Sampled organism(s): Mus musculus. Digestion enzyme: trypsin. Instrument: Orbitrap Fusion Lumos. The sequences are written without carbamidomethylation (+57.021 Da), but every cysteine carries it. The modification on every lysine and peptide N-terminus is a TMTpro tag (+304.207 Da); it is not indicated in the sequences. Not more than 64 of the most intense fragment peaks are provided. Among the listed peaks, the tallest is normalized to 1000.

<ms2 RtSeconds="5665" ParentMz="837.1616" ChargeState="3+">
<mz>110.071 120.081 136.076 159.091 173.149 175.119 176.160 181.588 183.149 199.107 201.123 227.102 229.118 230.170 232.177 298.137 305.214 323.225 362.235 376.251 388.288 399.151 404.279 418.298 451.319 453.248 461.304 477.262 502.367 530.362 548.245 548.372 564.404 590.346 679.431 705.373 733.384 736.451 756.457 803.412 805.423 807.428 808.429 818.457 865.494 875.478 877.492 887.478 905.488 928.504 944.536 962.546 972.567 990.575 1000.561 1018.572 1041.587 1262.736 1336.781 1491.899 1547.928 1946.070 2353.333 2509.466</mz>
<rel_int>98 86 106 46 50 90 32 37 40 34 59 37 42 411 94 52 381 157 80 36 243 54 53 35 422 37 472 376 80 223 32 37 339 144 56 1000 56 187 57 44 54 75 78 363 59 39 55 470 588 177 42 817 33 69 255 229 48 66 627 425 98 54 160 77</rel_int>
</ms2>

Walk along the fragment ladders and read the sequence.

Precursor record: m/z 837.1616 | charge 3+ | neutral mass 2508.463 Da.

y-ion ladder, read starting at the C-terminus, from H2O plus a proton (19.018):
y1 451.319: +432.301 = K(+304.21)
y2 564.404: +113.085 = L/I
y3 679.431: +115.027 = D
y4 736.451: +57.020 = G
y5 865.494: +129.043 = E
y6 962.546: +97.052 = P
y8 1491.899: +529.353 = a gap that may be K(+304.21) + P (this step gives no order)
Whole peptide (MH+) minus the last y ion: 1017.57 = a gap of unknown composition

For the b series, read from the N-terminus and start from a proton (1.007):
b1 362.235: +361.228 = G with the terminal +304.21
b2 477.262: +115.027 = D
b3 590.346: +113.084 = L/I
b4 705.373: +115.027 = D
b5 818.457: +113.084 = L/I
b6 905.488: +87.031 = S
b7 1018.572: +113.084 = L/I
b9 1547.928: +529.356 = a gap that may be K(+304.21) + P (this step gives no order)
b ion 1946.070: +398.142 = a gap of unknown composition
Last b -> MH+ - H2O (whole peptide): 545.39 = a gap that may be K(+304.21) + L/I (this step gives no order)

Combined: GDLDLSL<529.356>PEGDLK. These steps give only the mass of each gap. Mass does not tell L from I, so L stands for either.

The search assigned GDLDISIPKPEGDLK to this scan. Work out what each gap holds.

The gap of 529.356 is PK(+304.21), calculated 529.355.
Its calculated mass is 2508.462 Da, and the precursor gives 2508.463.

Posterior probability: 99%
Explained peaks:
int. PE-CO	199.107
int. IS	201.123
int. PE	227.102
int. DL	229.118
tag ion	305.214
b1	362.235
int. PEGD	399.151
y1	451.319
b2	477.262
int. PK-CO	502.367
int. PK	530.362
y2	564.404
b3	590.346
y3	679.431
b4	705.373
y4	736.451
int. PKPE	756.457
b5	818.457
y5	865.494
a6	877.492
b6-H2O	887.478
b6	905.488
int. PKPEGD	928.504
y6-H2O	944.536
y6	962.546
a7	990.575
b7-H2O	1000.561
b7	1018.572
y8	1491.899
b9	1547.928
b13	1946.070
precursor	2509.466